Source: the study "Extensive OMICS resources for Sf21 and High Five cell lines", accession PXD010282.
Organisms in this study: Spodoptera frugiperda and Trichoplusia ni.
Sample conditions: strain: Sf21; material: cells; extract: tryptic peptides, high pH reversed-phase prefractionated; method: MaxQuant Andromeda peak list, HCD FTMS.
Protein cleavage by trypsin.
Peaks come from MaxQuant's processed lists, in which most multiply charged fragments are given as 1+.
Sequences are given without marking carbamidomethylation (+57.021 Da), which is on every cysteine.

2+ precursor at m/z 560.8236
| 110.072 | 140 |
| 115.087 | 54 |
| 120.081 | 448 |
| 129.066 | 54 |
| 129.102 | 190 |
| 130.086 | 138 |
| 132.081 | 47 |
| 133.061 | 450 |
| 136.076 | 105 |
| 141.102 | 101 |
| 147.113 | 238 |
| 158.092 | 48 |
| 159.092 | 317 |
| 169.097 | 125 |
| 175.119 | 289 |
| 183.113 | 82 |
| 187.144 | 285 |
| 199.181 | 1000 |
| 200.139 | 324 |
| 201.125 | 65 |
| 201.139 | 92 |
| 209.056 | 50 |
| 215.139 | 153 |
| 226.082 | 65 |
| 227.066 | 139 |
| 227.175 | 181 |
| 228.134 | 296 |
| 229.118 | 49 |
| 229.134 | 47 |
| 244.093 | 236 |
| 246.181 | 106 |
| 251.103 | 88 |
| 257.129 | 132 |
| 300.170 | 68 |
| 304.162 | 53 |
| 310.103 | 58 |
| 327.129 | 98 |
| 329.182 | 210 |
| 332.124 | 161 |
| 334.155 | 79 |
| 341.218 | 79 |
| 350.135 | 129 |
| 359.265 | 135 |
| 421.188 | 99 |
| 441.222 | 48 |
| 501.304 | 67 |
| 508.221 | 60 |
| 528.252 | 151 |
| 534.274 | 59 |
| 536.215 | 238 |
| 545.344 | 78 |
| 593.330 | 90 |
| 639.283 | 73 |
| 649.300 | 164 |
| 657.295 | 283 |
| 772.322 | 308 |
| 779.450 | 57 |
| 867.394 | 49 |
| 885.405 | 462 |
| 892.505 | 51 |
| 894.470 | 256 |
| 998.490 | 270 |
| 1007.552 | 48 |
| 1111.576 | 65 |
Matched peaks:
* 147.113 = y1+
* 246.181 = y2+
* 359.265 = y3+
* 545.344 = y4+
* 779.450 = y6+
* 894.470 = y7+
* 1007.552 = y8+
* 227.175 = b2+
* 129.102 = y1-H2O+
* 130.086 = y1-NH3+
* 199.181 = a2+
* 332.124 = internal DSF-H2O
* 350.135 = internal DSF
* 421.188 = internal SFW
* 534.274 = internal SFWL
* 536.215 = internal DSFW
* 120.081 = Imm-F
* 159.092 = Imm-W
Matches:
  IIDSFWLVK	0.99
Modified residues: none | Molecular formula: C56H85N11O13 | Calculated monoisotopic mass: 1119.6328 Da | Mass error: -0.2 ppm | Explained intensity: 38% | Bond coverage: 7 of 8 | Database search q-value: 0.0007 | Organism: Spodoptera frugiperda | Observed mass: 1119.633 Da | Order taken from the database: S4-F5